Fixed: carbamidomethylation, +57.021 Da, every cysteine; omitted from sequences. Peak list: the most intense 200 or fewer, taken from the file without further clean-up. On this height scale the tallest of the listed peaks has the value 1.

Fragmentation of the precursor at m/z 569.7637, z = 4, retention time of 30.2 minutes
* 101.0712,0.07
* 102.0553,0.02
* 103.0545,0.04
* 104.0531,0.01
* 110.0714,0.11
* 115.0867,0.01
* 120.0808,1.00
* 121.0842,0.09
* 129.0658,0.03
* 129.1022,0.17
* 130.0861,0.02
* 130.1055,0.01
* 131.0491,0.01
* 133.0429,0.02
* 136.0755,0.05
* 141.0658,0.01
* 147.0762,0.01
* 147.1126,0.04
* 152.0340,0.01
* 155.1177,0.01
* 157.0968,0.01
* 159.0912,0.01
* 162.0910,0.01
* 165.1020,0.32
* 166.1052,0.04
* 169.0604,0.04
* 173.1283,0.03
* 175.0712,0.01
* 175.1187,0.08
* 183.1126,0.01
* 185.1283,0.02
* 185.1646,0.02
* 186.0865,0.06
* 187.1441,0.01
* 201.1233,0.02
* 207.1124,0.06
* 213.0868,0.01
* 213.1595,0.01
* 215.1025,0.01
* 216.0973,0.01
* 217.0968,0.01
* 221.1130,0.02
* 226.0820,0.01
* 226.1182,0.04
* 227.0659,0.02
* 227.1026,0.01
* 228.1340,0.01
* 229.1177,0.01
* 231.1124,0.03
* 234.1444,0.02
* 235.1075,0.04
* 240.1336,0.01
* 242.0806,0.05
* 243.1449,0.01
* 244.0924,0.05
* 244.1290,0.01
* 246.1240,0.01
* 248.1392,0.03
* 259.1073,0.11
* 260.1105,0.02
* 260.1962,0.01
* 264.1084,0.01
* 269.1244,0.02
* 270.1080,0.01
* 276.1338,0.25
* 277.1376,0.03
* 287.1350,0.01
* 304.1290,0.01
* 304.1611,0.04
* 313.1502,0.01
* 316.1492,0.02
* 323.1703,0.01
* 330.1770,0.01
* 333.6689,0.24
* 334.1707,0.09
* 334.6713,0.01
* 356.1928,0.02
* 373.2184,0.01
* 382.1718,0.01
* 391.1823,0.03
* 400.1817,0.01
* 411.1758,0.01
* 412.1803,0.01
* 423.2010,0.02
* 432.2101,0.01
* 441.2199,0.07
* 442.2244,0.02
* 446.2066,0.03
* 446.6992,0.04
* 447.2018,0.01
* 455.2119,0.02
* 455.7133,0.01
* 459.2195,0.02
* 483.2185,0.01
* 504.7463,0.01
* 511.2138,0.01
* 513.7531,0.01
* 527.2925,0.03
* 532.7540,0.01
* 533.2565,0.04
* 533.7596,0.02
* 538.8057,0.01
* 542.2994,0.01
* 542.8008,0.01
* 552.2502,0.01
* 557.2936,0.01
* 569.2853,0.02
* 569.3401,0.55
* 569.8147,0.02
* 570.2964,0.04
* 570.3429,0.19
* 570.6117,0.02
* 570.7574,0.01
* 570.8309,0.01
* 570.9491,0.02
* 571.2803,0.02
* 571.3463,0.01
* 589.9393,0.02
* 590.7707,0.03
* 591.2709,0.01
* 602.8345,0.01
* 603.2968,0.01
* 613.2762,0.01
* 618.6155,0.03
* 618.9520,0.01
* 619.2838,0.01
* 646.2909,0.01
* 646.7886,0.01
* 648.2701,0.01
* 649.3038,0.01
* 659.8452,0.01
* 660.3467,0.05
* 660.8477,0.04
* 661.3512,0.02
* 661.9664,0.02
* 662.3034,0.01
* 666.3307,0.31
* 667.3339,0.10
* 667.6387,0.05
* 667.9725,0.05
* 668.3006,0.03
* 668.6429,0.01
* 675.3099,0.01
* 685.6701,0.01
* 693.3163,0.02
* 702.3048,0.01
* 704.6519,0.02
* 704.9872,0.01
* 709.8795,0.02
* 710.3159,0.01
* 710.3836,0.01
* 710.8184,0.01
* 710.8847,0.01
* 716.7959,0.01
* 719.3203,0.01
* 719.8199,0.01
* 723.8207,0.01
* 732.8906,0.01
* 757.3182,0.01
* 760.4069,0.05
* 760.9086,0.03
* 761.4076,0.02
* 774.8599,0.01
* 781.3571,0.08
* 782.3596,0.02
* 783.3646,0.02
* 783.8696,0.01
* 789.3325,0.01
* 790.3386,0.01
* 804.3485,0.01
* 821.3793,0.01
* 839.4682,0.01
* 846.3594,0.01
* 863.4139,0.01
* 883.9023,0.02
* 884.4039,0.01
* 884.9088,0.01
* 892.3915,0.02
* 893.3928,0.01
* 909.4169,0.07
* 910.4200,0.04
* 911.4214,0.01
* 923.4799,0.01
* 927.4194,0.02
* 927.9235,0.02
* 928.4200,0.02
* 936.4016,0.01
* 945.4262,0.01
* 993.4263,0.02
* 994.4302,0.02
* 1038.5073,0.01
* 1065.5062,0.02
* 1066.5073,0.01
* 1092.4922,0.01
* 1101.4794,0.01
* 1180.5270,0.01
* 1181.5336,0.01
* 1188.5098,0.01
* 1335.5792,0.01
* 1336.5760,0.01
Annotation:
- 175.1187: y1 +R
- 304.1611: y2 +E
- 441.2199: y3 +H
- 221.1130: y3++
- 666.3307: y5 +PQ
- 333.6689: y5++
- 781.3571: y6 +D
- 391.1823: y6++
- 909.4169: y7 +Q
- 455.2119: y7++
- 504.7463: y8++ +V
- 1065.5062: y9 +G
- 533.2565: y9++
- 1180.5270: y10 +N[+0.9840]
- 590.7707: y10++
- 719.3203: y12++ +EQ
- 883.9023: y15++ +SNK
- 927.4194: y16++ +S
- 618.6155: y16+++
- 667.6387: y17+++ +F
- 276.1338: b2 +FQ
- 423.2010: b3 +F
- 287.1350: y2-NH3
- 552.2502: y4-NH3
- 649.3038: y5-NH3
- 892.3915: y7-NH3
- 446.2066: y7-H2O++
- 446.6992: y7-NH3++
- 646.2909: y11-NH3++
- 774.8599: y13-NH3++
- 259.1073: b2-NH3
- 675.3099: b12-H2O++
- 248.1392: a2
- 129.1022: internal GV-CO
- 147.0762: internal SS-CO
- 157.0968: internal GV
- 175.0712: internal SS
- 207.1124: internal FS-CO
- 213.0868: internal DP
- 216.0973: internal QN[+0.9840]-CO
- 217.0968: internal FS-H2O
- 226.1182: internal PQ
- 228.1340: internal VQ
- 235.1075: internal FS
- 243.1449: internal NK
- 244.0924: internal QN[+0.9840]
- 330.1770: internal SNK
- 400.1817: internal QN[+0.9840]GV
- 459.2195: internal SNKE
- 101.0712: immonium Q
- 102.0553: immonium E
- 110.0714: immonium H
- 120.0808: immonium F
- 121.0842: immonium F isotope
- 130.1055: internal GV-CO isotope
- 260.1105: b2-NH3 isotope
- 277.1376: b2 isotope
- 334.1707: y5++ isotope
- 334.6713: y5++ 2nd isotope
- 442.2244: y3 isotope
- 447.2018: y7-NH3++ isotope
- 455.7133: y7++ isotope
- 533.7596: y9++ isotope
- 591.2709: y10++ isotope
- 618.9520: y16+++ isotope
- 619.2838: y16+++ 2nd isotope
- 646.7886: y11-NH3++ isotope
- 667.3339: y5 isotope
- 667.9725: y17+++ isotope
- 719.8199: y12++ isotope
- 782.3596: y6 isotope
- 783.3646: y6 2nd isotope
- 884.4039: y15++ isotope
- 884.9088: y15++ 2nd isotope
- 893.3928: y7-NH3 isotope
- 910.4200: y7 isotope
- 911.4214: y7 2nd isotope
- 927.9235: y16++ isotope
- 928.4200: y16++ 2nd isotope
- 1066.5073: y9 isotope
- 1181.5336: y10 isotope
Peptide call: FQFSSNKEQN[+0.9840]GVQDPQHER
Match confidence: 98%
Mods: deamidation on N10 | Share of listed intensity explained: 58% | Bonds covered: 13 of 18 | Protein: Platelet-derived growth factor C (PDGFC, Q9NRA1) | Location: 30-48 | Neutral mass: 2275.026 Da | Stretches of unproven order: F1-Q2, S5-K7, E8-Q9, P15-Q16

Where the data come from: Taxonomy: Homo sapiens. Experimental condition: method: strong cation exchange fractionation; extract: strong cation exchange peptide fraction; fraction: SCX fraction X. Digestion of the proteins employed trypsin. The fragmentation method was HCD.